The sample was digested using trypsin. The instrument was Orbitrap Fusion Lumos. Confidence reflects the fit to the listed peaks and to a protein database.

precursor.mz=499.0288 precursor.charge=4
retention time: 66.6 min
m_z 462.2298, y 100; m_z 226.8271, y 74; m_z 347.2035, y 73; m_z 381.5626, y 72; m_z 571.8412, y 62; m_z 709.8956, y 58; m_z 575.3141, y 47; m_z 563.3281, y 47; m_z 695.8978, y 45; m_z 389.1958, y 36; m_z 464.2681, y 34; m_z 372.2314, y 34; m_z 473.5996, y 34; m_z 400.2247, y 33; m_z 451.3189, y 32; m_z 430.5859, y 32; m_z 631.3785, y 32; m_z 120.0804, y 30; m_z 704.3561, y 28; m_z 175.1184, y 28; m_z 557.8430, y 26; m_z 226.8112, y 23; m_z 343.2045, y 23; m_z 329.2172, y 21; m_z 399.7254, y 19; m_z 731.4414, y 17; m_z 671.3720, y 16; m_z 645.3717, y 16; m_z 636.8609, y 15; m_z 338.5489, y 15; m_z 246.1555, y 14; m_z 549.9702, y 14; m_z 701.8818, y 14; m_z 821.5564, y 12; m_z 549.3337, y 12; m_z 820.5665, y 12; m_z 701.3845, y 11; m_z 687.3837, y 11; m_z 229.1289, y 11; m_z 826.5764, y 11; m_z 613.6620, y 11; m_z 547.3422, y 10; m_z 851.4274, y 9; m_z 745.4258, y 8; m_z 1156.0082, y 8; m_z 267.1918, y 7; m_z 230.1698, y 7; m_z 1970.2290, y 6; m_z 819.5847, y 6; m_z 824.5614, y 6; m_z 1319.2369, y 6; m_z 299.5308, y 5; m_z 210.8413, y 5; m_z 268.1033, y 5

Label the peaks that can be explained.
- 175.12: y1
- 246.16: y2
- 347.20: y3
- 462.23: y4
- 575.31: y5
- 704.36: y6
- 851.43: y7
- 338.55: b5(3+)
- 571.84: b6(2+)
- 381.56: b6(3+)
- 645.37: b7(2+)
- 430.59: b7(3+)
- 709.90: b8(2+)
- 473.60: b8(3+)
- 229.13: y2-NH3
- 563.33: b6-NH3(2+)
- 636.86: b7-NH3(2+)
- 701.38: b8-NH3(2+)
- 120.08: imm F
- 701.88: b8-NH3(2+) iso1

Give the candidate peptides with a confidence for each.
[TMTpro]-RRPLWEFEIDTAR 99%

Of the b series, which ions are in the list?
b5, b6, b7 and b8.

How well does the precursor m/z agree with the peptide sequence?
The calculated value is m/z 499.0289, and the resulting error is -0.2 ppm.

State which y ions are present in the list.
y1, y2, y3, y4, y5, y6 and y7.